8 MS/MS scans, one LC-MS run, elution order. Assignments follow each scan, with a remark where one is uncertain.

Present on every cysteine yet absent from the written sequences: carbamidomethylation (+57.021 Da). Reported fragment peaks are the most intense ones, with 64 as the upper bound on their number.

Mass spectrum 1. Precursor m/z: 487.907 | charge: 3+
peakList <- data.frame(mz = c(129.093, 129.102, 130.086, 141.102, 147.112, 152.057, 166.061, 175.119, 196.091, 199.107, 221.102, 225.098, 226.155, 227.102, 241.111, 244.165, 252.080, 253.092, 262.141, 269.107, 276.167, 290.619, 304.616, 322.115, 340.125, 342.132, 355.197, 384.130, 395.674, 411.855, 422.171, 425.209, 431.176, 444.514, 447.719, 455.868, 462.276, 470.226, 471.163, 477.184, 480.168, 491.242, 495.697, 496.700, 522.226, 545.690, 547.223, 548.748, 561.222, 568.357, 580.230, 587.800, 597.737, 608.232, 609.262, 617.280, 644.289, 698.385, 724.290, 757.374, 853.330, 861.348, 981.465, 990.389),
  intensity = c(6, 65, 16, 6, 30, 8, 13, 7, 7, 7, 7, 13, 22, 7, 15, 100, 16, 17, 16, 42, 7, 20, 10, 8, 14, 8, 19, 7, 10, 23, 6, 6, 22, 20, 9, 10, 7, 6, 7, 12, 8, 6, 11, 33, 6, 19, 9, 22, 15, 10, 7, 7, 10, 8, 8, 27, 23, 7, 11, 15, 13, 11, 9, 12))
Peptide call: GTEEESLDEALLR
Confidence: 45%
Neutral mass: 1460.699 Da
What each peak is: 175.119 y_1 | 587.800 y_10 2+ | 861.348 b_8 | 990.389 b_9 | 698.385 y_6-H2O

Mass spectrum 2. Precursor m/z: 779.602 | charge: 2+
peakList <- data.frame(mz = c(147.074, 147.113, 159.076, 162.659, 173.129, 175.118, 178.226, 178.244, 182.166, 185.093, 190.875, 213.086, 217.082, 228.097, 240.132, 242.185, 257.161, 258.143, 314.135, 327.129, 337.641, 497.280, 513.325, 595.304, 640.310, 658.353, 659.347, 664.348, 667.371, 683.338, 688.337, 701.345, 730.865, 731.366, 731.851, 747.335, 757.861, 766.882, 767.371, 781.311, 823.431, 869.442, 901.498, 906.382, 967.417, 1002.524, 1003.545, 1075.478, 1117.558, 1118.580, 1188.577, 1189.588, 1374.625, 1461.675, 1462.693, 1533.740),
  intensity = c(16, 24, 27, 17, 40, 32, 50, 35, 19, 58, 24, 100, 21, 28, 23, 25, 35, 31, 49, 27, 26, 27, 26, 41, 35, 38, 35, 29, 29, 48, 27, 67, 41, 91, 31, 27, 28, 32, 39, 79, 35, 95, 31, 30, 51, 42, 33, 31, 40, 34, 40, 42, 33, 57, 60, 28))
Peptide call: none found
Neutral mass: 1557.189 Da

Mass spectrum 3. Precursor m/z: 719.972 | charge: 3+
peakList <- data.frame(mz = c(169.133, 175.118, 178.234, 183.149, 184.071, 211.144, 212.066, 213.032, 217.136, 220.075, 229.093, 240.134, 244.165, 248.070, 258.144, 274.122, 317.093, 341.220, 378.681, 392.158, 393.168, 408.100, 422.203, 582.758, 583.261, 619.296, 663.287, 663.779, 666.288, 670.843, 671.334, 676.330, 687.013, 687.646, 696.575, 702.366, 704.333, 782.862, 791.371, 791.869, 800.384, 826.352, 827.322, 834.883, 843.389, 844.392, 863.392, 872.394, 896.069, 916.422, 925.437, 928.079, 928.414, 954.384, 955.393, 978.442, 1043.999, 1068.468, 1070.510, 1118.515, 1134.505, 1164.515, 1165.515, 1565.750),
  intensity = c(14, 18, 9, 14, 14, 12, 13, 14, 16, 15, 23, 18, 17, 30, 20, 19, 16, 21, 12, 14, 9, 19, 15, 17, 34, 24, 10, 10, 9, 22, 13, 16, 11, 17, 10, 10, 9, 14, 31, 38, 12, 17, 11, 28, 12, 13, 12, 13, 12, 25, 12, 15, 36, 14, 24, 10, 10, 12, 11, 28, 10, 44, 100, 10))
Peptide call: NNYSPGRFS[+79.9663]PDSHCVANR
Confidence: 65%
Not ruled out: NNYS[+79.9663]PGRFSPDSHCVANR 25%
Same sequence; the site is what is uncertain.
Neutral mass: 2156.894 Da
What each peak is (first sequence): 175.118 y_1 | 619.296 y_5 | 378.681 y_6 2+ | 843.389 y_7 | 422.203 y_7 2+ | 229.093 b_2 | 392.158 b_3 | 826.352 y_7-NH3 | 791.371 y_14-H3PO4 2+ | 834.883 y_15-H3PO4 2+ | 916.422 y_16-H3PO4 2+ | 212.066 b_2-NH3 | 791.869 y_14-H3PO4 2+ iso1

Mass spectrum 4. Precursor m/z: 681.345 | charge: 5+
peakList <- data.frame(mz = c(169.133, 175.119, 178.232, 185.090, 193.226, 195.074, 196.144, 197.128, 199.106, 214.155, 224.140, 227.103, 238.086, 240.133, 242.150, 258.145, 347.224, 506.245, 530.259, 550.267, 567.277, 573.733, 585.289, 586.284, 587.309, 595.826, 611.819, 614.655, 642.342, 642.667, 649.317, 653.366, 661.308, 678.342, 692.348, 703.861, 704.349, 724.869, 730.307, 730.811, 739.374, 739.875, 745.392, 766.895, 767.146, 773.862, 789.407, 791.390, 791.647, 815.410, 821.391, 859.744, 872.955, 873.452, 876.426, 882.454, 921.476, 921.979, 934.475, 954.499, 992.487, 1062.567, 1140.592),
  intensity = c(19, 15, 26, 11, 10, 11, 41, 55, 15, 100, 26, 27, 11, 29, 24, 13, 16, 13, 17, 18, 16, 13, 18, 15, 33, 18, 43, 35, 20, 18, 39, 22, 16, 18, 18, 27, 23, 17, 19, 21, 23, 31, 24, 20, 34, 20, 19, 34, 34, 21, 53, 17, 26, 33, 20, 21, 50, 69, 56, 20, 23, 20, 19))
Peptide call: no peptide assigned
Neutral mass: 3401.689 Da

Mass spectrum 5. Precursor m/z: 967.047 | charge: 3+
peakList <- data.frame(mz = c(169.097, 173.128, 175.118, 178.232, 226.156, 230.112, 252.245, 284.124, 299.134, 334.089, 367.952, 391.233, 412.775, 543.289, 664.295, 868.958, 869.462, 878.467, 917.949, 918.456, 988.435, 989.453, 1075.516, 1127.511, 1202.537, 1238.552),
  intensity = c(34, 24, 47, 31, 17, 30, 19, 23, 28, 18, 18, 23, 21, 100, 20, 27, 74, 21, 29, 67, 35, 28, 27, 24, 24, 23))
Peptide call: not identified
Neutral mass: 2898.119 Da

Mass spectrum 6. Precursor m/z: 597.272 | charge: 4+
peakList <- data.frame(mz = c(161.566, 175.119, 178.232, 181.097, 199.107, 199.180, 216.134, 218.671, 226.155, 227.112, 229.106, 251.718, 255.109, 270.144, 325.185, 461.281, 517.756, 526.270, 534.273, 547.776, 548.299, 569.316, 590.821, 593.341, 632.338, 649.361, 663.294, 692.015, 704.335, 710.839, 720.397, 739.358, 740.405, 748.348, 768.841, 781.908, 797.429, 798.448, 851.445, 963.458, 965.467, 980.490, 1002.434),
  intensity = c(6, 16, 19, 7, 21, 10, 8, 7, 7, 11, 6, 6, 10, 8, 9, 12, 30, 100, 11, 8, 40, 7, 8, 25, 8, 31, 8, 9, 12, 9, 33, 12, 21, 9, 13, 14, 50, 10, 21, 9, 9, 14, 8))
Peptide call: not identified
Neutral mass: 2385.059 Da

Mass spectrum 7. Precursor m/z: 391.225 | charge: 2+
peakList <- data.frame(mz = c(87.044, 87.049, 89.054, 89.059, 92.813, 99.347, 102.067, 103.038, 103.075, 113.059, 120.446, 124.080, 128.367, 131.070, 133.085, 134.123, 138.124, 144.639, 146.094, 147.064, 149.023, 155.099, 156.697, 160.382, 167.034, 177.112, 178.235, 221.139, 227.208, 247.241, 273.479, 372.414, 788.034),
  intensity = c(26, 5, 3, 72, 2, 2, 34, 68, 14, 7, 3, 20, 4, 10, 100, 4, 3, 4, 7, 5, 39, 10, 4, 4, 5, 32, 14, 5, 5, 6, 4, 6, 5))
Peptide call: unidentified
Neutral mass: 780.435 Da

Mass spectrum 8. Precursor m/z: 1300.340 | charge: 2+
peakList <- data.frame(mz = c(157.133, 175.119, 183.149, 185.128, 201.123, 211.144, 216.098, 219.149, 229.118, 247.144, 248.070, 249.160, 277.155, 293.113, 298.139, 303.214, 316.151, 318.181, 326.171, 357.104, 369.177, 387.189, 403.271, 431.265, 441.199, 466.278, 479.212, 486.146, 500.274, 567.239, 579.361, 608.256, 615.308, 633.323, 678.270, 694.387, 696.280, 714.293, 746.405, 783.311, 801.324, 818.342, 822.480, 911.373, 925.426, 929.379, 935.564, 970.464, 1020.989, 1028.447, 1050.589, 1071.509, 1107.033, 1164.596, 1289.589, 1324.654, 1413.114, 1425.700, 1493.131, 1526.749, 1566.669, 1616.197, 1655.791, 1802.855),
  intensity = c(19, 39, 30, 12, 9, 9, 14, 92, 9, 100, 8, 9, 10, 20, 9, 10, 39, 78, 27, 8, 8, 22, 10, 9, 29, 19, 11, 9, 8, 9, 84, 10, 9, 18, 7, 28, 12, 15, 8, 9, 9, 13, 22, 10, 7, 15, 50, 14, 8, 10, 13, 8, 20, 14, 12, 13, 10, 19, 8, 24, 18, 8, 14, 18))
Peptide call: not identified
Neutral mass: 2598.665 Da

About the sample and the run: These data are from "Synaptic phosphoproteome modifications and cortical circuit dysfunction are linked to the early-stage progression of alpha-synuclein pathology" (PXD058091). Sample species: Mus musculus. Protease: trypsin. MS instrument: Orbitrap Fusion Lumos | fragmentation: HCD.